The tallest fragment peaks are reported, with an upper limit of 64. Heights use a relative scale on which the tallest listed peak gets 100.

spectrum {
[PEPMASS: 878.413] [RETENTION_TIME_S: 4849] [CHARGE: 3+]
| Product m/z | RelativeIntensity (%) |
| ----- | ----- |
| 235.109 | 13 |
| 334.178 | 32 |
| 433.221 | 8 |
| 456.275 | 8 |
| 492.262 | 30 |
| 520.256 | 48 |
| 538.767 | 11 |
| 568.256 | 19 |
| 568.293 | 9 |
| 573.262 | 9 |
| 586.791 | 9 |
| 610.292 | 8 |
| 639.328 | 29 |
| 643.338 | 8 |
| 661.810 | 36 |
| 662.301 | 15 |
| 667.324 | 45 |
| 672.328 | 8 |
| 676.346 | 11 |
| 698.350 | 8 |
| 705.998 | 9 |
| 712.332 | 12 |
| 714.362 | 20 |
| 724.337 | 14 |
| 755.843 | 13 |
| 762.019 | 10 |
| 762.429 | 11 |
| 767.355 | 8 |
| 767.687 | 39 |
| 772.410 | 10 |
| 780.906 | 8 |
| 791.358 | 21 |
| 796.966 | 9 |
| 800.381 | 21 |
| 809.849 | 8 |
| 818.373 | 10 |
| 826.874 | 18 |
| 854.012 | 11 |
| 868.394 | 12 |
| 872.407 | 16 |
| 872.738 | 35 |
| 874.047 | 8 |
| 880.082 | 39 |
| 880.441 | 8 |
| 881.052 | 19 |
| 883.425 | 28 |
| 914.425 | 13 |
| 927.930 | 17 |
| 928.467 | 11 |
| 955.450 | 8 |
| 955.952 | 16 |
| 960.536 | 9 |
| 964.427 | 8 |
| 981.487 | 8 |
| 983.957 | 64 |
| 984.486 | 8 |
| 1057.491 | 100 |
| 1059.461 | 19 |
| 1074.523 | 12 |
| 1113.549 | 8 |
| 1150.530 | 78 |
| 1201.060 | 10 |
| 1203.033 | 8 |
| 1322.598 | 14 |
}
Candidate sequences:
1. YAVWFGGSLAASTPNFYEVC[+57.0215]HTR (0.99)
Calculated monoisotopic mass: 2632.2169 Da; Share of listed intensity explained: 64%; Bonds covered: 14 of 22; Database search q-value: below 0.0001; Order not fixed by the main ion series: Y1-A2, G7-S8, P14-F16, Y17-E18, C20-R23
Ions assigned:
y4: 573.262
y5: 672.328
y7: 964.427
y10: 1322.598
y10²⁺: 661.810
y11²⁺: 712.332
y12²⁺: 755.843
y13²⁺: 791.358
y14²⁺: 826.874
y15²⁺: 883.425
y17²⁺: 955.450
y18²⁺: 983.957
y19²⁺: 1057.491
y20²⁺: 1150.530
y20³⁺: 767.355
y21³⁺: 800.381
b2: 235.109
b3: 334.178
b4: 520.256
b5: 667.324
b6: 724.337
b8: 868.394
b9: 981.487
y14-NH3²⁺: 818.373
a4: 492.262
a5: 639.328
prec-H2O³⁺: 872.407
prec-NH3³⁺: 872.738
int(VWF): 433.221
y17²⁺+i: 955.952

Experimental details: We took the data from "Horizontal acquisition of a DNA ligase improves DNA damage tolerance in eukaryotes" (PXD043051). Organism of origin: Adineta vaga. Recorded for this sample: material: whole animal soluble protein extract. Digestion: trypsin. The instrument in this experiment was timsTOF Pro.